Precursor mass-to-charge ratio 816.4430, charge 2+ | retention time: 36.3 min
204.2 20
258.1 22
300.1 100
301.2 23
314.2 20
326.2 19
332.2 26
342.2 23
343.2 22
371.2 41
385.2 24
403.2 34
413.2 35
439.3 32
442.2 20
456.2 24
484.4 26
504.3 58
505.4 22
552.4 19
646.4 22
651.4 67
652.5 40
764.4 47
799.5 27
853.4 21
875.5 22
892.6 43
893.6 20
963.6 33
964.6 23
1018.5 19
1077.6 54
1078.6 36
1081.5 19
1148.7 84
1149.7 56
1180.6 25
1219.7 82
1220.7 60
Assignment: ADLLAANAQIFTAQGK
Certainty: 99%
Other candidates: none
Mods: none | Molecular formula: C72H118N20O23 | Monoisotopic mass: 1630.8679 Da | Bonds covered: 12 of 15 | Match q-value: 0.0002
Identified fragments: 204.2 -> y2, 332.2 -> y3, 403.2 -> y4, 504.3 -> y5, 651.4 -> y6, 764.4 -> y7, 892.6 -> y8, 963.6 -> y9, 1077.6 -> y10, 1148.7 -> y11, 1219.7 -> y12, 300.1 -> b3, 413.2 -> b4, 484.4 -> b5, 314.2 -> y3-H2O, 875.5 -> y8-NH3, 456.2 -> a5, 385.2 -> y4-H2O or a4, 505.4 -> y5 13C, 893.6 -> y8 13C, 1078.6 -> y10 13C, 1149.7 -> y11 13C, 1220.7 -> y12 13C

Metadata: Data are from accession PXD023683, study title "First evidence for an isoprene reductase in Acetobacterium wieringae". The enzyme used for digestion was trypsin. Fragmentation by HCD; spectra measured on Orbitrap Fusion Lumos. The fragment scans are low resolution (about ±0.5 m/z).